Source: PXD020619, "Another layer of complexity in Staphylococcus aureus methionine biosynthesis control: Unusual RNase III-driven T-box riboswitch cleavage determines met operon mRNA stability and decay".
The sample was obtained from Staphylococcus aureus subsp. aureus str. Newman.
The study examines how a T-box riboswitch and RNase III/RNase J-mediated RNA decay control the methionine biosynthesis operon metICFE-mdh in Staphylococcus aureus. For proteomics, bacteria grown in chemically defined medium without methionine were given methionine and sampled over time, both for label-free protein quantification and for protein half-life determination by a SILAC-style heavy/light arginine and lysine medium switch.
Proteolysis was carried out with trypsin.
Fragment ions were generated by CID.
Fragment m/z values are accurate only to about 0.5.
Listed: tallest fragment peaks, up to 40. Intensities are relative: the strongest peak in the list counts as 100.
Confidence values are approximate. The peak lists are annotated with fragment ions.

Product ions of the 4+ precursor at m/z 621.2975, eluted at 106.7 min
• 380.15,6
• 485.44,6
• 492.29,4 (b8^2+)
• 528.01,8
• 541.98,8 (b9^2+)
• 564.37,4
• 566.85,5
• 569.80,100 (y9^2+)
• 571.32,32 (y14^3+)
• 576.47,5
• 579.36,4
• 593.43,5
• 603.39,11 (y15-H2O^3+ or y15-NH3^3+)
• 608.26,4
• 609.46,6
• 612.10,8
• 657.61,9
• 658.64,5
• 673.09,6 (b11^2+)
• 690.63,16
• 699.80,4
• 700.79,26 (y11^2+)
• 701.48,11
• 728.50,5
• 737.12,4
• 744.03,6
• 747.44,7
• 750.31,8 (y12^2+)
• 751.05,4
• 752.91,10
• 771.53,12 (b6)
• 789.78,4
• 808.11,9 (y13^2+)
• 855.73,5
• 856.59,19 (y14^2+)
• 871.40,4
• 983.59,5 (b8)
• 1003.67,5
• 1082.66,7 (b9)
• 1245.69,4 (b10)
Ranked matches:
1. IEMHFLPDVYVPC(+57.02)EVC(+57.02)DGK(+8.01)R(+10.01): highly likely, 90%
Chemical formula: C96[13C]12H166N22[15N]6O32S3
Theoretical neutral mass: 2481.1610 Da
Mass error: -0.0 ppm
Matched intensity: 61%
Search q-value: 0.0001
Protein match: UvrABC system protein A (uvrA, P63382)
Residues: 749-768
Organism: Staphylococcus aureus
Neutral mass: 2481.161 Da
Stretches of unproven order: I1-L6, P12-R20